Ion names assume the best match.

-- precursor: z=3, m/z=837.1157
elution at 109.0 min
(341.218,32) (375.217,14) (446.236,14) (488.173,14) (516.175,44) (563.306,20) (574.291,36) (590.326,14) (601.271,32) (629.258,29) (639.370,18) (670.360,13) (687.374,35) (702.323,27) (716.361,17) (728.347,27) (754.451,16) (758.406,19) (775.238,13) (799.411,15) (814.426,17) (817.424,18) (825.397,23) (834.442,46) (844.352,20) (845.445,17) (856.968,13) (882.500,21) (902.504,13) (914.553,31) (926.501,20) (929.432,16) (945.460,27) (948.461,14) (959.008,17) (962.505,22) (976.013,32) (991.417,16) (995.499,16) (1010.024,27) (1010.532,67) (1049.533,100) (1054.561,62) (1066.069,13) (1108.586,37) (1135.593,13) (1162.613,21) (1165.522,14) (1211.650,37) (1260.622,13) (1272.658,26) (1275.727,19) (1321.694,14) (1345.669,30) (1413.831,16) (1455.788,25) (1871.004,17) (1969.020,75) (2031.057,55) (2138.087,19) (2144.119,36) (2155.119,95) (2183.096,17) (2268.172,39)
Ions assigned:
341.218: y3
670.360: b6
814.426: b14++
882.500: y8
926.501: b8
976.013: y17-H2O++
1049.533: b18++
1054.561: b9
1211.650: y11
1455.788: y13
1969.020: y17
2138.087: y18-NH3
2155.119: y18
2268.172: y19
Sequence: AAVLWEQKQPFSIEEIEVAPPK
Match confidence: fairly high, 90%
Elemental formula: C117H181N27O34
Calculated monoisotopic mass: 2508.3264 Da
Matched intensity: 34%
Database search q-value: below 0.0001
From protein: All-trans-retinol dehydrogenase [NAD(+)] ADH7 (ADH7, P40394)
Taxon: Homo sapiens
Stretches of unproven order: A1-V3, Q7-K8, P10-F11, S12-E14, E15-V18, P20-K22

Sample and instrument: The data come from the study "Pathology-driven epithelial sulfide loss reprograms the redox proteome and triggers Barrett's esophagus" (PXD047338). Source organism: Homo sapiens. Sample details: material: esophageal biopsy. Digested with trypsin. The instrument used was timsTOF Pro 2.